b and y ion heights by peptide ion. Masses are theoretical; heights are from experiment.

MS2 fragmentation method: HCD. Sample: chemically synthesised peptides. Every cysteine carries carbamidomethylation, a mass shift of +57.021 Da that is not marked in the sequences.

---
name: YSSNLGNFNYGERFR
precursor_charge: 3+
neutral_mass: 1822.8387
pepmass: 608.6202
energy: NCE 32
mz: [175.119, 251.103, 322.187, 452.178, 471.233, 478.288, 544.767, 565.262, 601.789, 622.283, 630.299, 664.353, 686.841, 743.863, 787.379, 830.895]
int: [0.050, 0.130, 0.020, 0.030, 0.040, 0.040, 0.100, 0.020, 0.110, 0.030, 1.000, 0.020, 0.390, 0.300, 0.970, 0.790]
label: ["y1", "b2", "y2", "b4", "y7++", "y3", "y8++", "b5", "y9++", "b6", "y10++", "y5", "y11++", "y12++", "y13++", "y14++"]

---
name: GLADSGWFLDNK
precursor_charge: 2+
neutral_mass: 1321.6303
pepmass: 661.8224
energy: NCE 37
mz: [147.113, 171.113, 242.150, 261.156, 357.177, 376.183, 489.267, 636.335, 687.310, 822.414, 879.436, 966.468, 1081.495, 1152.532]
int: [0.200, 1.000, 0.140, 0.580, 0.050, 0.440, 0.330, 0.440, 0.020, 0.120, 0.180, 0.220, 0.170, 0.140]
label: ["y1", "b2", "b3", "y2", "b4", "y3", "y4", "y5", "b7", "y6", "y7", "y8", "y9", "y10"]

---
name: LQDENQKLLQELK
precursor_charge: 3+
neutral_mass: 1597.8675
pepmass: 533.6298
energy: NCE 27
mz: [147.113, 242.150, 260.197, 357.177, 389.239, 517.298, 557.335, 621.856, 630.382, 670.346, 679.370, 726.888, 743.399, 871.561, 969.500]
int: [0.040, 0.180, 0.080, 0.020, 0.020, 0.040, 0.050, 0.090, 0.070, 0.030, 1.000, 0.010, 0.330, 0.020, 0.010]
label: ["y1", "b2", "y2", "b3", "y3", "y4", "y9++", "y10++", "y5", "b11++", "y11++", "b12++", "y12++", "y7", "b8"]

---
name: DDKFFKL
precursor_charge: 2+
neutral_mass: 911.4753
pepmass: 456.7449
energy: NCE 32
mz: [132.102, 231.061, 260.197, 341.718, 359.156, 391.198, 399.231, 407.265, 506.225, 554.334, 653.293, 682.429, 781.388, 797.456]
int: [0.870, 0.190, 0.710, 0.290, 0.380, 0.200, 0.380, 0.260, 1.000, 0.540, 0.600, 0.230, 0.100, 0.060]
label: ["y1", "b2", "y2", "y5++", "b3", "b6++", "y6++", "y3", "b4", "y4", "b5", "y5", "b6", "y6"]

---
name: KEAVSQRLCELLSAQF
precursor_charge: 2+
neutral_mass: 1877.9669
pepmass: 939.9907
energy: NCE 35
mz: [166.086, 258.145, 294.145, 329.182, 365.182, 428.250, 452.214, 456.767, 515.282, 536.782, 565.298, 601.303, 643.341, 657.845, 714.387, 757.903, 775.903, 793.422, 799.442, 857.451, 912.526, 1072.557, 1201.599, 1236.641, 1314.683, 1427.767, 1451.731, 1514.800, 1585.837]
int: [0.267, 0.267, 0.604, 0.221, 0.093, 0.174, 0.093, 0.023, 0.058, 0.081, 0.047, 0.768, 0.047, 1.000, 0.570, 0.349, 0.023, 0.221, 0.174, 0.174, 0.093, 0.081, 0.314, 0.035, 0.186, 0.116, 0.081, 0.023, 0.035]
label: ["y1", "b2", "y2", "b3", "y3", "b4", "y4", "b8++", "b5", "b9++", "y5", "b10++", "b6", "b11++", "b12++", "b13++", "y13++", "b14++", "b7", "b15++", "b8", "b9", "b10", "y10", "b11", "b12", "y12", "b13", "b14"]

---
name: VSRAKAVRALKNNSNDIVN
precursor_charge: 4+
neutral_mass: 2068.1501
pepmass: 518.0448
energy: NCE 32
mz: [133.061, 232.129, 434.777, 470.296, 499.299, 526.838, 537.313, 575.655, 576.323, 590.885, 613.350, 646.373, 647.907, 704.928, 748.444, 805.466, 862.979, 863.982, 919.521]
int: [0.630, 0.060, 0.020, 0.020, 0.020, 0.050, 0.060, 1.000, 0.320, 0.030, 0.190, 0.030, 0.020, 0.040, 0.020, 0.020, 0.160, 0.040, 0.040]
label: ["y1", "y2", "b8++", "b9++", "b14+++", "b10++", "b15+++", "b16+++", "y16+++", "b11++", "b17+++", "b18+++", "b12++", "b13++", "b14++", "b15++", "b16++", "y16++", "b17++"]

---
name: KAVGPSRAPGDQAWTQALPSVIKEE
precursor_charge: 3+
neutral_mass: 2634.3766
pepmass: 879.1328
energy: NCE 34
mz: [148.060, 200.139, 277.103, 299.208, 356.229, 401.221, 405.198, 518.282, 518.780, 582.810, 617.350, 618.328, 696.415, 704.383, 711.368, 761.892, 767.452, 801.435, 825.921, 861.440, 914.519, 917.982, 966.508, 985.556, 1036.553, 1059.558, 1113.615, 1140.585, 1164.612, 1169.095, 1214.663, 1218.630, 1235.649]
int: [0.059, 0.157, 0.078, 0.216, 0.098, 0.118, 1.000, 0.314, 0.255, 0.216, 0.078, 0.471, 0.078, 0.078, 0.255, 0.255, 0.118, 0.648, 0.235, 0.471, 0.118, 0.255, 0.020, 0.078, 0.235, 0.020, 0.039, 0.020, 0.039, 0.020, 0.078, 0.059, 0.118]
label: ["y1", "b2", "y2", "b3", "b4", "y7++", "y3", "y4", "b11++", "b12++", "y5", "b13++", "b7", "y6", "b14++", "b15++", "b8", "y7", "b16++", "b17++", "y8", "b18++", "b19++", "y9", "b11", "b21++", "y10", "y21++", "b12", "y22++", "y11", "y23++", "b13"]

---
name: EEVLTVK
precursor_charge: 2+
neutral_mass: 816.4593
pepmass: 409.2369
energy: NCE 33
mz: [147.113, 230.660, 246.181, 259.092, 280.194, 347.229, 358.161, 460.313, 559.381, 688.424]
int: [0.790, 0.020, 0.400, 0.120, 0.040, 1.000, 0.020, 0.880, 0.620, 0.060]
label: ["y1", "y4++", "y2", "b2", "y5++", "y3", "b3", "y4", "y5", "y6"]

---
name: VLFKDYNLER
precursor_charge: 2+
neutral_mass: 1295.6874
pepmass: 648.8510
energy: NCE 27
mz: [175.119, 213.160, 304.162, 360.228, 417.246, 469.241, 488.323, 531.289, 542.775, 599.317, 603.350, 694.352, 809.379, 880.456, 937.474, 1084.542, 1122.583, 1197.626]
int: [0.090, 0.330, 0.020, 0.060, 0.020, 0.240, 0.020, 0.060, 1.000, 0.360, 0.070, 0.190, 0.560, 0.020, 0.320, 0.430, 0.020, 0.020]
label: ["y1", "b2", "y2", "b3", "y3", "y7++", "b4", "y4", "y8++", "y9++", "b5", "y5", "y6", "b7", "y7", "y8", "b9", "y9"]

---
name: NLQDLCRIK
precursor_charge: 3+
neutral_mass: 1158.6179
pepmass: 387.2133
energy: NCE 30
mz: [147.113, 228.134, 260.197, 288.668, 345.210, 402.723, 416.298, 466.753, 523.295, 576.329, 689.413, 804.440, 932.498]
int: [0.531, 0.219, 0.156, 0.250, 0.906, 1.000, 0.312, 0.469, 0.250, 1.000, 0.625, 0.656, 0.062]
label: ["y1", "b2", "y2", "y4++", "y5++", "y6++", "y3", "y7++", "y8++", "y4", "y5", "y6", "y7"]

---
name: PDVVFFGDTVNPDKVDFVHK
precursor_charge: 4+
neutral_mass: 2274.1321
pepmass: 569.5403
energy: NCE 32
mz: [147.113, 213.087, 284.172, 312.155, 323.171, 362.198, 411.224, 433.235, 436.753, 494.267, 530.309, 542.793, 558.292, 573.290, 599.814, 645.336, 649.349, 655.335, 699.872, 705.361, 744.404, 757.386, 762.382, 785.897, 859.431, 872.499, 877.409, 932.965, 978.457, 987.526, 1084.579, 1198.621, 1288.621, 1297.690]
int: [0.110, 0.400, 0.340, 0.880, 0.030, 0.020, 0.730, 0.020, 0.060, 0.060, 0.640, 0.640, 1.000, 0.030, 0.670, 0.200, 0.220, 0.010, 0.300, 0.120, 0.180, 0.270, 0.030, 0.730, 0.160, 0.140, 0.100, 0.020, 0.040, 0.060, 0.320, 0.110, 0.040, 0.010]
label: ["y1", "b2", "y2", "b3", "y5++", "y9+++", "b4", "y11+++", "y7++", "y8++", "y4", "y9++", "b5", "y15+++", "y10++", "y5", "y11++", "y17+++", "y12++", "b6", "y6", "y13++", "b7", "y14++", "y15++", "y7", "b8", "y16++", "b9", "y8", "y9", "y10", "b12", "y11"]

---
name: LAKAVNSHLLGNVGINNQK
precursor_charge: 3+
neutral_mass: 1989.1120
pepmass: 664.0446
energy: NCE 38
mz: [147.113, 185.128, 195.111, 275.171, 384.261, 389.214, 411.235, 467.777, 483.329, 503.257, 597.372, 616.341, 673.363, 684.404, 772.431, 821.463, 886.474, 943.496, 1056.580, 1169.664]
int: [0.443, 0.386, 0.057, 0.129, 0.386, 0.400, 0.571, 0.114, 0.086, 0.771, 0.071, 0.086, 1.000, 0.314, 0.286, 0.314, 0.114, 0.857, 0.671, 0.229]
label: ["y1", "b2", "y3++", "y2", "b4", "y3", "b8++", "b9++", "b5", "y4", "b6", "y5", "y6", "b7", "y7", "b8", "y8", "y9", "y10", "y11"]

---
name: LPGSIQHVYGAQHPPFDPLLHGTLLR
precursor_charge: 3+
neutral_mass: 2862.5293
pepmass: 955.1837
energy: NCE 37
mz: [175.119, 211.144, 268.166, 288.203, 348.711, 355.198, 367.203, 401.287, 405.253, 468.282, 502.335, 510.322, 559.356, 562.298, 567.835, 596.340, 641.369, 689.896, 696.415, 733.399, 738.422, 806.952, 809.499, 832.468, 922.583, 922.958, 995.531, 1016.542, 1019.636, 1052.552, 1123.589, 1134.663, 1251.648, 1281.731, 1378.784, 1388.707, 1475.837]
int: [0.110, 0.080, 0.020, 0.020, 0.020, 0.070, 0.020, 0.010, 0.010, 0.020, 0.020, 0.070, 0.110, 0.010, 0.030, 0.020, 0.020, 0.100, 0.150, 0.080, 0.320, 0.010, 0.080, 0.080, 0.030, 0.010, 0.030, 0.010, 1.000, 0.020, 0.060, 0.060, 0.060, 0.040, 0.130, 0.030, 0.160]
label: ["y1", "b2", "b3", "y2", "y6++", "b4", "b7++", "y3", "y7++", "b5", "y4", "y9++", "y5", "b11++", "y10++", "b6", "y11++", "y12++", "y6", "b7", "y13++", "y14++", "y7", "b8", "y8", "b17++", "b9", "y18++", "y9", "b10", "b11", "y10", "b12", "y11", "y12", "b13", "y13"]